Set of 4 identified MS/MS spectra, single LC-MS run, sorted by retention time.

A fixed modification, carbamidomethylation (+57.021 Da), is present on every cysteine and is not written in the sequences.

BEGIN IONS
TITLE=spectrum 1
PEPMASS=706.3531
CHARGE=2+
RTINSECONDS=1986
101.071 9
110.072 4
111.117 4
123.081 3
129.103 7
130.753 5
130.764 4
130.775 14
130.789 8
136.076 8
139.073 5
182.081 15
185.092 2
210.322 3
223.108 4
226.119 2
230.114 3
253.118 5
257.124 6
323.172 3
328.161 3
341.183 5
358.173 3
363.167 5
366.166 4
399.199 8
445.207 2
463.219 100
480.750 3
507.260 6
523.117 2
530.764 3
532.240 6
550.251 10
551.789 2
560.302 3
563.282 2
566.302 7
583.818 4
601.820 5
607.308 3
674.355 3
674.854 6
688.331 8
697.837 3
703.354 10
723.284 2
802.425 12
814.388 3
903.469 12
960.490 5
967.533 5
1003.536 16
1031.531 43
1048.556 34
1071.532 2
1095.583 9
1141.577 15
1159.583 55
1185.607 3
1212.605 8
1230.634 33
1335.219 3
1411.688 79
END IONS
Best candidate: RKM[Oxidation]VGDVTGAQAY [high]
Mass error: -0.6 ppm; Intensity explained: 45%
Peak identities: y1 (182.081), y2 (253.118), b6 (703.354), b7 (802.425), b8 (903.469), b9 (960.490), b9++ (480.750), b10 (1031.531), b11 (1159.583), b12 (1230.634), y3-H2O (363.167), b10-CH4SO (967.533), b10-H2O++ (507.260), b11-CH4SO (1095.583), b11-H2O (1141.577), b12-H2O (1212.605), b12-NH3++ (607.308), a10 (1003.536), prec-CH4SO++ (674.355), prec-NH3++ (697.837), int. TGA (230.114), int. GAQ (257.124), int. GAQA (328.161), int. TGAQ (358.173), immonium Q (101.071), immonium Y (136.076)

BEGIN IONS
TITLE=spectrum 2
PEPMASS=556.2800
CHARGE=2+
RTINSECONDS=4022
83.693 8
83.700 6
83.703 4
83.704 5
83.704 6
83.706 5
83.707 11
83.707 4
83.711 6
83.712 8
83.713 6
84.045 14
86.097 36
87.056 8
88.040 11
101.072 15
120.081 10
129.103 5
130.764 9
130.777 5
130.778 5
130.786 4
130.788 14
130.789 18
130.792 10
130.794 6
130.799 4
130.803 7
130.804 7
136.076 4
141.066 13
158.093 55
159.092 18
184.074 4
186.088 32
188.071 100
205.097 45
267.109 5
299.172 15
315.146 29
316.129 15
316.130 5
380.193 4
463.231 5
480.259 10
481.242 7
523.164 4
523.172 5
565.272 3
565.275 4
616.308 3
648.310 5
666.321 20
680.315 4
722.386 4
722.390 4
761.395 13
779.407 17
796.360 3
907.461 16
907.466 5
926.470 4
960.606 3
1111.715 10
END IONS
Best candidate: NAIEHTLQW [high]
Mass error: -0.3 ppm; Intensity explained: 52%; From protein: Ubiquitin-like modifier-activating enzyme 1 (UBA1, P22314); Protein's organism: Homo sapiens
Peak identities: y1 (205.097), y7 (926.470), b2 (186.088), b3 (299.172), b5 (565.272), b6 (666.321), b7 (779.407), b8 (907.461), y2-H2O (315.146), y2-NH3 (316.129), y6-NH3 (796.360), b6-H2O (648.310), b7-H2O (761.395), a1 (87.056), a2 (158.093), int. EH (267.109), int. IEH (380.193), int. HTLQ (480.259), int. IEHT (481.242), immonium E-H2O (84.045), immonium L/I (86.097), immonium Q (101.072), immonium W (159.092)

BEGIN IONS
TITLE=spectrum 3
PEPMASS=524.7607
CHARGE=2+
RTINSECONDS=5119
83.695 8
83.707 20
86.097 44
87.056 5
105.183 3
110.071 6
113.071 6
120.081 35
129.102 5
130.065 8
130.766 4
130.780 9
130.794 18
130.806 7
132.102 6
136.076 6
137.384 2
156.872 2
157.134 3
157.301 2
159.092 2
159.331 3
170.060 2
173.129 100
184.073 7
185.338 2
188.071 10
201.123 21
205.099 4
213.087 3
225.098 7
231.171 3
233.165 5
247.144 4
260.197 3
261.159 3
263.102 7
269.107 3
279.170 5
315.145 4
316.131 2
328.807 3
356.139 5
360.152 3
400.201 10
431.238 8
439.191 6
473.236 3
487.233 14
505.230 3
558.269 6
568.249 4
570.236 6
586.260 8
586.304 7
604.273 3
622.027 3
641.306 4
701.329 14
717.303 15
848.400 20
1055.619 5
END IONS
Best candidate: SLFDVSHML [high]
Mass error: +0.9 ppm; Intensity explained: 57%; From protein: Aminomethyltransferase, mitochondrial (AMT, P48728); Protein's organism: Homo sapiens
Peak identities: y1 (132.102), y3 (400.201), y4 (487.233), y5 (586.304), y6 (701.329), y7 (848.400), b2 (201.123), a2 (173.129), int. SH (225.098), int. LF-CO (233.165), int. LF (261.159), int. FD (263.102), int. HM (269.107), int. SHM (356.139), int. DVSH (439.191), immonium L/I (86.097), immonium H (110.071), immonium F (120.081)

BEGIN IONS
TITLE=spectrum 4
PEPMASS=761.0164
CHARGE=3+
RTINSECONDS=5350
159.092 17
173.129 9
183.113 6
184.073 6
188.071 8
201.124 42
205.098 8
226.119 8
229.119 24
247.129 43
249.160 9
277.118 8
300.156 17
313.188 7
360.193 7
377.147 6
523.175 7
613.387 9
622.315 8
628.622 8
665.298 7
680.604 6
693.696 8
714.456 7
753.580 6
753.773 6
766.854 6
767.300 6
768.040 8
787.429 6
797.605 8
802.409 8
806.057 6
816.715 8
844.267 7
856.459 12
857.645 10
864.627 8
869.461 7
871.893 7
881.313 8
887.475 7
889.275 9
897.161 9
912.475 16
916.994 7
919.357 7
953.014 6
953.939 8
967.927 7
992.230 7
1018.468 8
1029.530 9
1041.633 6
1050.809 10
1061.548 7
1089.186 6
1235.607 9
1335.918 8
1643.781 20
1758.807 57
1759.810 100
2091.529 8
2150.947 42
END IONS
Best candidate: DLAANEKAVHADFFNDFEDL [fairly high]
Mass error: -2.7 ppm; Intensity explained: 42%; From protein: COP9 signalosome complex subunit 9 (COPS9, Q8WXC6); Protein's organism: Homo sapiens
Peak identities: y2 (247.129), b2 (229.119), b3 (300.156), b9 (912.475), b12 (1235.607), b15 (1643.781), b16 (1758.807), a2 (201.124), int. FND (377.147), b16 isotope (1759.810)

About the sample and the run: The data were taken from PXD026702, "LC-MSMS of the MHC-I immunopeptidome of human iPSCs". Sample organism: Homo sapiens. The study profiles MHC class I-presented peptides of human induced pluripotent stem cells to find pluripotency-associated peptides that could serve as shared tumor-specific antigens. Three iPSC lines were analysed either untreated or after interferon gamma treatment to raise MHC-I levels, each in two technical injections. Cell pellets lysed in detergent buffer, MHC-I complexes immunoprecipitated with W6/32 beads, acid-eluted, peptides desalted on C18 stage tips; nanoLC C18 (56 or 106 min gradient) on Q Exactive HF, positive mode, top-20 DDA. Sample details: strain: Fibro-iPSC; material: cells; treatment: interferon gamma; dose: 40 ng/mL; time: 72 hours; extract: MHC class I immunoprecipitation (W6/32). Which protease was used? None; the peptides were measured undigested. Which instrument? Q Exactive HF.